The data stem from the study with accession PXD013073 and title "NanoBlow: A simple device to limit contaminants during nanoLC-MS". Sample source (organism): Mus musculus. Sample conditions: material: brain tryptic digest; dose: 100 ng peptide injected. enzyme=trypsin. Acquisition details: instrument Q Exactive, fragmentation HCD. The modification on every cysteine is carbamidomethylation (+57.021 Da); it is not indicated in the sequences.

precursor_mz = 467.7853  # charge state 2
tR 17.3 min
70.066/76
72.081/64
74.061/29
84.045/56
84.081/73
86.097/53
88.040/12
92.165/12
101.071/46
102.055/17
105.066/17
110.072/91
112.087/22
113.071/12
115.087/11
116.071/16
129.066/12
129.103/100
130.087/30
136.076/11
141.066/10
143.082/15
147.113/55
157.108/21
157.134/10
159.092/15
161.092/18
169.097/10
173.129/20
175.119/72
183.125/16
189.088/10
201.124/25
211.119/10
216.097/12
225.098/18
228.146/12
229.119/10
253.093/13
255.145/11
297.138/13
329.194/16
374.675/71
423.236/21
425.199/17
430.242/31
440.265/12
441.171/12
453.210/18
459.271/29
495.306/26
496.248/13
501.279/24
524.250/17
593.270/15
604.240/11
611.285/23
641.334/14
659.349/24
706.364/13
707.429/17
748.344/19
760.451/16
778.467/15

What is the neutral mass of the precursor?
In daltons, 933.556, from (m/z − 1.00728) × 2.

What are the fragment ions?
70.07 is immonium P | 72.08 is immonium V | 112.09 is immonium R-NH3 | 157.11 is y1-H2O | 175.12 is y1 | 211.12 is b2-NH3 | 228.15 is b2 | 423.24 is y4-NH3 | 440.27 is y4 | 459.27 is parent-NH3 2+ | 495.31 is b5 | 707.43 is y7 | 760.45 is b8 | 778.47 is y8

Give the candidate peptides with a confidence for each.
RAPAVPPAR
Reliability: high, 95%